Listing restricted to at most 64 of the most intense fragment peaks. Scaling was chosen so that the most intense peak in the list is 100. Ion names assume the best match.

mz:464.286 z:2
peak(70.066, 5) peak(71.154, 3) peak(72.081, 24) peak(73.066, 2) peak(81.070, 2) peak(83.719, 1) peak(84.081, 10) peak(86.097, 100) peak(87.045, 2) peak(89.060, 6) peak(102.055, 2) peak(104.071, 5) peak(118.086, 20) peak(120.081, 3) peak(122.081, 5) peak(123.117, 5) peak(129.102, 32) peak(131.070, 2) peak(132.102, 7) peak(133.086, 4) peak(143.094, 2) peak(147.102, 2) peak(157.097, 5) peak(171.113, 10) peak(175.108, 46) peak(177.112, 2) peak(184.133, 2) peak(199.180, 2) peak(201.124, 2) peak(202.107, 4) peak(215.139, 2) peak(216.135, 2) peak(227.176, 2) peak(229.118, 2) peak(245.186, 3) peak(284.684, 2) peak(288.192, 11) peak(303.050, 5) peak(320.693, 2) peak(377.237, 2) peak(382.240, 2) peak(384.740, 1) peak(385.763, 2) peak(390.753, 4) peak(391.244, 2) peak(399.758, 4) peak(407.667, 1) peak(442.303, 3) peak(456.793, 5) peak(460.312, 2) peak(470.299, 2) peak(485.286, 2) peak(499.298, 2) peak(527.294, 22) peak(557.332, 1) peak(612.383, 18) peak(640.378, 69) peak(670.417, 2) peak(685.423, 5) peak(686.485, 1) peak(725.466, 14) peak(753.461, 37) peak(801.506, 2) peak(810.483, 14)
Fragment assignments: 118.086 y1 +V; 175.108 y2 +G; 288.192 y3 +I; 527.294 b4; 640.378 b5 +I; 320.693 b5 2+; 753.461 b6 +I; 377.237 b6 2+; 810.483 b7 +G; 157.097 y2-H2O; 215.139 a2; 499.298 a4; 612.383 a5; 725.466 a6; 171.113 int IG; 199.180 int II-CO; 227.176 int II; 72.081 imm V; 86.097 imm L/I; 102.055 imm E
Candidate peptides: {"LEQRIIGV": "probable, 90%"}
Modifications: none | Elemental formula: C41H74N12O12 | Backbone bonds with an ion: 4 of 7 | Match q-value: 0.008 | Protein: ATP-dependent RNA helicase DHX29 (DHX29, Q7Z478) | Observed mass: 926.557 Da

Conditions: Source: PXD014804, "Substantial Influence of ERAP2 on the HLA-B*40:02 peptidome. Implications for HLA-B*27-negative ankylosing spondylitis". Organism of origin: Homo sapiens. Experimental condition: strain: HMy2.C1R transfected with HLA-B*40:02; material: B lymphoblastoid cells; extract: HLA class I-bound peptides (W6/32 immunoaffinity, acid elution). A protease was not used on the sample before the peptides were measured. Precursors were fragmented using HCD; instrument: Q Exactive.